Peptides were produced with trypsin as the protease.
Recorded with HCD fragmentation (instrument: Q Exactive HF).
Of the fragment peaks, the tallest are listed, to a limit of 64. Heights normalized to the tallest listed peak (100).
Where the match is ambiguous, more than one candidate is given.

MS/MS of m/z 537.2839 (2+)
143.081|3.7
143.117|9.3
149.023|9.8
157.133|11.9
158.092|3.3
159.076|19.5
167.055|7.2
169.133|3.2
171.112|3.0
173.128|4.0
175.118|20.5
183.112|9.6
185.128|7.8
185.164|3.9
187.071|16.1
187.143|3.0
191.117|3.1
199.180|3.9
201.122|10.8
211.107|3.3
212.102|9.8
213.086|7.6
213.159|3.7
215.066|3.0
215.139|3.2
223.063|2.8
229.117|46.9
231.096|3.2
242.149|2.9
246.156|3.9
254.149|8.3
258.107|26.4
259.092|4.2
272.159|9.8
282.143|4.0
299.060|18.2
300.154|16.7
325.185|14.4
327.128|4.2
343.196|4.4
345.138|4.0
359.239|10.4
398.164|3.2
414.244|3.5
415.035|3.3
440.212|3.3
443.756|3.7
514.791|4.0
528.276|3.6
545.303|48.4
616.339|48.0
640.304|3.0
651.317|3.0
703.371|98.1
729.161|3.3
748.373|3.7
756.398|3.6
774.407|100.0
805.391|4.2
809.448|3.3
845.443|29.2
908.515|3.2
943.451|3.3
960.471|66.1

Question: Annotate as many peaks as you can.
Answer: 774.407 [y8+]; 703.371 [y7+]; 960.471 [y10+]; 545.303 [y5+]; 616.339 [y6+]; 229.117 [b2+]; 845.443 [y9+]; 258.107 [internal DAA]; 175.118 [y1+]; 159.076 [internal AS]; 300.154 [b3+]; 187.071 [internal DA]; 157.133 [internal LA-CO]; 201.122 [a2+]; 359.239 [y3+]; 272.159 [a3+]; 185.128 [internal LA]; 345.138 [internal DAAS]; 282.143 [b3-H2O+]; 246.156 [y2+]; 143.081 [internal AA]; 528.276 [precursor-H2O++]; 756.398 [y8-H2O+]; 211.107 [b2-H2O+]; 158.092 [y1-NH3+]; 943.451 [y10-NH3+]; 440.212 [b5-H2O+]

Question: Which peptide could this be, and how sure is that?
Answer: LDAASAGELAR
Probability correct: 99%

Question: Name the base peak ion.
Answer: The peak at m/z 774.407 belongs to y8+, i.e. the last 8 residues (ASAGELAR), charge 1+.